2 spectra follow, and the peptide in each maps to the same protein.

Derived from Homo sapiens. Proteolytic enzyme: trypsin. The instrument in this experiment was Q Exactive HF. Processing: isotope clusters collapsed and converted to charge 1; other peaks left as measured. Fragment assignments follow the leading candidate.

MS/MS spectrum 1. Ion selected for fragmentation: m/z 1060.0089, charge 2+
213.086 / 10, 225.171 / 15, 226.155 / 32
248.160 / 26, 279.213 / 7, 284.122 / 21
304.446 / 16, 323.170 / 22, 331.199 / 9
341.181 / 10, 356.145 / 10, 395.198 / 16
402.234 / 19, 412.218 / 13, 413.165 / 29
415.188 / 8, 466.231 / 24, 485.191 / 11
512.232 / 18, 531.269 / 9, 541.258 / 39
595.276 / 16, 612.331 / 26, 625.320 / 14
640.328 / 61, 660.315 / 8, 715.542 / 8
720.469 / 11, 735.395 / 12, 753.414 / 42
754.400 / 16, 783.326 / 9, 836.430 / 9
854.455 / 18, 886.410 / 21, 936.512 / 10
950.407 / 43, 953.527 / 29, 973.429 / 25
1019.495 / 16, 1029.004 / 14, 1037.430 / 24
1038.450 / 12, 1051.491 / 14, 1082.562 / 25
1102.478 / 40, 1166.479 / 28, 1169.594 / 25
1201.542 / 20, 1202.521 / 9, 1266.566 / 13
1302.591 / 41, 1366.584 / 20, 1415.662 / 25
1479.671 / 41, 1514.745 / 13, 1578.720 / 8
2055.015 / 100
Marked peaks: 248.16 -> y2, 395.20 -> y3, 466.23 -> y4, 595.28 -> y5, 950.41 -> y8, 1037.43 -> y9, 1166.48 -> y10, 1366.58 -> y12, 1479.67 -> y13, 226.16 -> b2, 341.18 -> b3, 412.22 -> b4, 541.26 -> b5, 640.33 -> b6, 753.41 -> b7, 854.46 -> b8, 953.53 -> b9, 1082.56 -> b10, 1169.59 -> b11, 331.20 -> y3-CH4SO, 402.23 -> y4-CH4SO, 660.32 -> y6-CH4SO, 886.41 -> y8-CH4SO, 1102.48 -> y10-CH4SO, 1514.75 -> y14-CH4SO, 323.17 -> b3-H2O, 735.40 -> b7-H2O, 936.51 -> b9-NH3, 625.32 -> b12-NH3^2, 612.33 -> a6, 1051.49 -> precursor-NH3^2, 213.09 -> internal PD, 284.12 -> internal PDA, 356.15 -> internal PEE, 413.17 -> internal PDAE, 512.23 -> internal PDAEV
Candidate: KPDAEVLTVESPEEEAM(+15.99)TK 99%

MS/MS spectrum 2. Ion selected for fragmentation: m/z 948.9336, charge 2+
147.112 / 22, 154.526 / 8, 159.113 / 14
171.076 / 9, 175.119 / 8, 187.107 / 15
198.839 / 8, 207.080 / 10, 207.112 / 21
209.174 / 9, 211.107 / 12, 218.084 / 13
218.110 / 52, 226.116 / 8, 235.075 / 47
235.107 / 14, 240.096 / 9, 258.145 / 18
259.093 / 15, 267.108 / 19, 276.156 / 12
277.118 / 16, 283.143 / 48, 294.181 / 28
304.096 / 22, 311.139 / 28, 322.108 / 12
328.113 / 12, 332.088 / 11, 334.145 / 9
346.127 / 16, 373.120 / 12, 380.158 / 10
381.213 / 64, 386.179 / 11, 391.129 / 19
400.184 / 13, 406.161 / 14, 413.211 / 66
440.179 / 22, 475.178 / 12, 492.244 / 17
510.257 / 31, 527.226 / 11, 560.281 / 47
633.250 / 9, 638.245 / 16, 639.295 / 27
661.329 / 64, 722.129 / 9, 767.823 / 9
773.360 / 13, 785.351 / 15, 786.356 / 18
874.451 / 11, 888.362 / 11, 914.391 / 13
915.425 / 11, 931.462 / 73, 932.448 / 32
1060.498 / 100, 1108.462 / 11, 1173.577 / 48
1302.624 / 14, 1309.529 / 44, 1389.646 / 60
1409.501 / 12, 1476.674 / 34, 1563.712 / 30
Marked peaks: 147.11 -> y1, 276.16 -> y2, 413.21 -> y3, 560.28 -> y4, 661.33 -> y5, 874.45 -> y7, 931.46 -> y8, 1060.50 -> y9, 1173.58 -> y10, 1302.62 -> y11, 1389.65 -> y12, 1476.67 -> y13, 1563.71 -> y14, 187.11 -> b2, 334.15 -> b3, 258.15 -> y2-H2O, 773.36 -> y14-H2O^2, 159.11 -> a2, 207.08 -> internal SM(+15.99)-CO, 235.08 -> internal SM(+15.99), 267.11 -> internal HE, 304.10 -> internal SM(+15.99)S-H2O, 322.11 -> internal SM(+15.99)S, 386.18 -> internal TFH, 400.18 -> internal EGNV
Candidate: VSM(+15.99)SSSEIEGNVTFHEK 99%

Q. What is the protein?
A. Protein AHNAK2 (AHNAK2, Q8IVF2).